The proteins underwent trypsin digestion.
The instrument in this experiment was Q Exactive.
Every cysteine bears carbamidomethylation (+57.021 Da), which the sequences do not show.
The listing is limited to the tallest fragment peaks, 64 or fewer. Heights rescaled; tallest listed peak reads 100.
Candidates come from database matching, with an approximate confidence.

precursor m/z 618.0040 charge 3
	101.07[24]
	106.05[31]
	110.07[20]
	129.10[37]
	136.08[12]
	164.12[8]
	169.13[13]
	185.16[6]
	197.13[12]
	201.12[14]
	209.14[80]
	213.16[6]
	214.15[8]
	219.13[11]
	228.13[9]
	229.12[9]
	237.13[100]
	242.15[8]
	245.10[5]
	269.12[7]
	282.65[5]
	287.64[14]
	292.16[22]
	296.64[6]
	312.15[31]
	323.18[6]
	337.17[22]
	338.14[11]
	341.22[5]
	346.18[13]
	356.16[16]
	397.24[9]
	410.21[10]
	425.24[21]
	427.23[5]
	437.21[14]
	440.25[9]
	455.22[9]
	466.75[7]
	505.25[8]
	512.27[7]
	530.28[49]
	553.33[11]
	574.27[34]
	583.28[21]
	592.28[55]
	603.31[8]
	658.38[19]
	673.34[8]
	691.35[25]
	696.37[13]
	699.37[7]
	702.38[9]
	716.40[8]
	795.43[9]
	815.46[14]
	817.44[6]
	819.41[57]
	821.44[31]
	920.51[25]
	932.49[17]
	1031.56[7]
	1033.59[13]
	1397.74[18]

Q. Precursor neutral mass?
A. 1850.990 Da, where the mass equals 3 times (m/z − 1.00728).

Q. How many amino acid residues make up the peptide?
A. 18 amino acid residues.

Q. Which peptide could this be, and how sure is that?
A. HVPGGGSVQIVYKPVDLS, probability 99%

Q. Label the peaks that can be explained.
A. 106.05 [y1], 219.13 [y2], 530.28 [y5], 658.38 [y6], 821.44 [y7], 920.51 [y8], 1033.59 [y9], 237.13 [b2], 505.25 [b6], 592.28 [b7], 296.64 [b7^2], 691.35 [b8], 346.18 [b8^2], 819.41 [b9], 410.21 [b9^2], 932.49 [b10], 466.75 [b10^2], 1031.56 [b11], 817.44 [b16^2], 201.12 [y2-18], 512.27 [y5-18], 574.27 [b7-18], 287.64 [b7-18^2], 673.34 [b8-18], 337.17 [b8-18^2], 209.14 [a2], 169.13 [int(VP-28)], 185.16 [int(IV-28)], 197.13 [int(VP)], 213.16 [int(IV)], 214.15 [int(QI-28)], 228.13 [int(VQ)], 229.12 [int(DL)], 242.15 [int(QI)], 269.12 [int(PGGG)], 292.16 [int(YK)], 312.15 [int(PVD)], 341.22 [int(VQI)], 356.16 [int(PGGGS)], 425.24 [int(PVDL)], 440.25 [int(KPVD)], 455.22 [int(PGGGSV)], 101.07 [imm(Q)], 110.07 [imm(H)], 136.08 [imm(Y)]

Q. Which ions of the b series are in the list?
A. b2, b6, b7, b8, b9, b10, b11 and b16.

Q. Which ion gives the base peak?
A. m/z 237.13 is identified as b2, representing the first 2 residues (HV), charge 1+.

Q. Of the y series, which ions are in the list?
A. y1, y2, y5, y6, y7, y8 and y9.